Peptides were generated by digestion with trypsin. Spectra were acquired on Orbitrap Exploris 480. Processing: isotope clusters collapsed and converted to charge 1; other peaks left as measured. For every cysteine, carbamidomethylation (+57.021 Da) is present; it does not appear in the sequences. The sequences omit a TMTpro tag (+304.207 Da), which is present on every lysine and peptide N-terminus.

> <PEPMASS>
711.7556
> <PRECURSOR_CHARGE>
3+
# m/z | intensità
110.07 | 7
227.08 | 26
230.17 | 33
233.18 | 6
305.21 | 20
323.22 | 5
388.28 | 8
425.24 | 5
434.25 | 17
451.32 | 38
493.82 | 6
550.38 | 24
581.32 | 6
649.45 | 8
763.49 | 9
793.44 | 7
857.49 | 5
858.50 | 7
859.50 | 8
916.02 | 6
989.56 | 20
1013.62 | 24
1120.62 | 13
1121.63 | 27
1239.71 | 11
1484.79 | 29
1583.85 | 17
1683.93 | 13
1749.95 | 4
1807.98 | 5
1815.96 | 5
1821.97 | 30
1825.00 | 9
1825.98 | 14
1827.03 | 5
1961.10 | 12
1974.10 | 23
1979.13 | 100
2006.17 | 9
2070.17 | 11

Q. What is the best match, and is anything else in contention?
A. EFKPEMNVVK 99%

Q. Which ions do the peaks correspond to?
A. [(451.32, "y1"), (1484.79, "b7"), (1013.62, "b3"), (550.38, "y2"), (305.21, "whole tag"), (434.25, "b1"), (1583.85, "b8"), (1120.62, "y7"), (1239.71, "b5"), (763.49, "y4"), (649.45, "y3"), (581.32, "b2")]